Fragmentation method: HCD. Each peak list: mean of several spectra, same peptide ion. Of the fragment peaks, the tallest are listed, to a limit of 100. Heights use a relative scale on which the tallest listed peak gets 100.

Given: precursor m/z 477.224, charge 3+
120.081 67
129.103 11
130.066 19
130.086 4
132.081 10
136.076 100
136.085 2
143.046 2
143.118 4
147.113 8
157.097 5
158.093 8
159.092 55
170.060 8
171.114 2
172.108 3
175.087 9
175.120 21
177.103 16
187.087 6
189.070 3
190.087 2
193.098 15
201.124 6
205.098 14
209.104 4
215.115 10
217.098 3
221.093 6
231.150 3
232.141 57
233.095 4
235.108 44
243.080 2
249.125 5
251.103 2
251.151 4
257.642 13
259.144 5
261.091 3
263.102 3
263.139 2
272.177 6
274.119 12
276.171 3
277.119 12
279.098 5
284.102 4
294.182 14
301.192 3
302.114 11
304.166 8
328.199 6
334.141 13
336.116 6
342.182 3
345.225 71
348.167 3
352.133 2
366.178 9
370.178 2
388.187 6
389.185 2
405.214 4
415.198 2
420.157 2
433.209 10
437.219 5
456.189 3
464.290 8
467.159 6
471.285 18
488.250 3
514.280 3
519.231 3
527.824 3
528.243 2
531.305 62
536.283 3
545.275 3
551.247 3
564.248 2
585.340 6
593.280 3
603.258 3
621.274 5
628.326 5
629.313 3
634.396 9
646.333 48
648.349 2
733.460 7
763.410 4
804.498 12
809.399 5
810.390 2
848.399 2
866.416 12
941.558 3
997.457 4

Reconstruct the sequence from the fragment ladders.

In neutral form, the 3+ precursor at m/z 477.224 has a mass of 1428.650 Da.

Here is the y series, read from the C-terminus and starting from water plus a proton (19.018):
y1 175.120: +156.102 = R
y2 232.141: +57.021 = G
y3 345.225: +113.084 = L/I
y4 531.305: +186.080 = W
y5 646.333: +115.028 = D
y6 809.399: +163.066 = Y
y7 866.416: +57.017 = G
y8 997.457: +131.041 = M
The gap from the last y ion to the whole peptide (MH+) is 432.20, which corresponds to an unassigned stretch

b ladder (N-terminus first), start = proton (1.007):
b? 157.097: +156.090 = a gap, perhaps R, or G + V
b? 304.166: +147.069 = F
b? 433.209: +129.043 = E
b? 564.248: +131.039 = M
b? 621.274: +57.026 = G

What the steps support is [156.090]FEMGYDWLGR; they leave the rest open. Read L as L or I.

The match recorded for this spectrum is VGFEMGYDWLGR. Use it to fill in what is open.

156.090 Da is VG, whose residues add up to 156.090.
The whole peptide comes to 1428.650 Da, against 1428.650 measured.

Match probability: 99%
Fragment ions:
- y1, 175.12
- y2, 232.14
- y3, 345.23
- y4, 531.31
- y5, 646.33
- y6, 809.40
- y7, 866.42
- y8, 997.46
- b2, 157.10
- b3, 304.17
- b4, 433.21
- b5, 564.25
- b6, 621.27
- y1-NH3, 158.09
- y2-NH3, 215.12
- y3-NH3, 328.20
- y4-NH3, 514.28
- y4-NH3(2+), 257.64
- y5-H2O, 628.33
- y7-H2O, 848.40
- b4-H2O, 415.20
- b6-H2O, 603.26
- a2, 129.10
- a3, 276.17
- a4, 405.21
- a6, 593.28
- internal LG-CO, 143.12
- internal LG, 171.11
- internal GF-CO, 177.10
- internal MG, 189.07
- internal GY-CO, 193.10
- internal GF, 205.10
- internal GY, 221.09
- internal EM-CO, 233.10
- internal EM-H2O, 243.08
- internal FE-CO, 249.13
- internal YD-CO, 251.10
- internal EM, 261.09
- internal DW-CO, 274.12
- internal FE, 277.12
- internal YD, 279.10
- internal DW, 302.11
- internal GFE, 334.14
- internal GYD, 336.12
- internal MGY, 352.13
- internal MGYD, 467.16
- immonium F, 120.08
- immonium Y, 136.08
- immonium W, 159.09
- y6 M+1, 810.39